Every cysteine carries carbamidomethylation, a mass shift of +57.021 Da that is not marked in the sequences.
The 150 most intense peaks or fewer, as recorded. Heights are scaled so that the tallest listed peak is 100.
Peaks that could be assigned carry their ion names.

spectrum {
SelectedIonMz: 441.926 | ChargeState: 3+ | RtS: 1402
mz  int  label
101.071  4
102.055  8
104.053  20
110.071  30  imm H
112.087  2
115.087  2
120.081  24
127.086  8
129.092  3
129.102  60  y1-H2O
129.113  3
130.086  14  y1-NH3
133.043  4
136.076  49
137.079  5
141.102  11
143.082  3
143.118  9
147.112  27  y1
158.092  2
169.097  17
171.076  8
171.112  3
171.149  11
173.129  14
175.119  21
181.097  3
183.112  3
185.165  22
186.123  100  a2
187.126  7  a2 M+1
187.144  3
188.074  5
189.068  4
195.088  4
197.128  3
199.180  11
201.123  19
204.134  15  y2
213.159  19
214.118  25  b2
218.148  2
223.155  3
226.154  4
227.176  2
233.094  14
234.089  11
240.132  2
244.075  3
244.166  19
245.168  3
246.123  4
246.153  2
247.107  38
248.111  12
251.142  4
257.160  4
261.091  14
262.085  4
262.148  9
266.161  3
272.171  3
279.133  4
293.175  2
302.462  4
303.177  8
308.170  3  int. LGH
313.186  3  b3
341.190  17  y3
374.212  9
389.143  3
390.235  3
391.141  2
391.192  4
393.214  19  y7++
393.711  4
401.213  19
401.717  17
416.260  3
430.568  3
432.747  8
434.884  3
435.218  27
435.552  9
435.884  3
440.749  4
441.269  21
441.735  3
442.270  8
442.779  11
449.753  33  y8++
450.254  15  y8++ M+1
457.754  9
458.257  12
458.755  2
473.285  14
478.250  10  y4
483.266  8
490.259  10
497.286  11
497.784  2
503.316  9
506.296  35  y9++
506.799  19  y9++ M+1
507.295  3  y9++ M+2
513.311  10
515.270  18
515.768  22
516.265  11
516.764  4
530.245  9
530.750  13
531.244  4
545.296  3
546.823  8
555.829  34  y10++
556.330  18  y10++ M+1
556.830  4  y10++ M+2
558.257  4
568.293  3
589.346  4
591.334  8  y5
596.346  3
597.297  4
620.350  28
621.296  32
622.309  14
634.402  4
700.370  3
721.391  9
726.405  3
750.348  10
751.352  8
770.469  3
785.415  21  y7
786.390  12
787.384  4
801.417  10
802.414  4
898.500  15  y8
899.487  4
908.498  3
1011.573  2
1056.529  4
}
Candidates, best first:
#1 NVVLLGHLHHGK (confidence 99%)
Mods: none | Chemical formula: C60H98N20O14 | Calculated mass: 1322.7571 Da | Matched intensity: 34% | Source protein: Tr-type G domain-containing protein (A0A7M7Q893) | Position in protein: 136-147 | Taxon: Nasonia vitripennis | Neutral mass: 1322.756 Da

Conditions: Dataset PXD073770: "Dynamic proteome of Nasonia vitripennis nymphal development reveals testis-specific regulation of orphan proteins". The sample comes from Nasonia vitripennis. Proteolytic enzyme: trypsin. Data were collected on Q Exactive HF.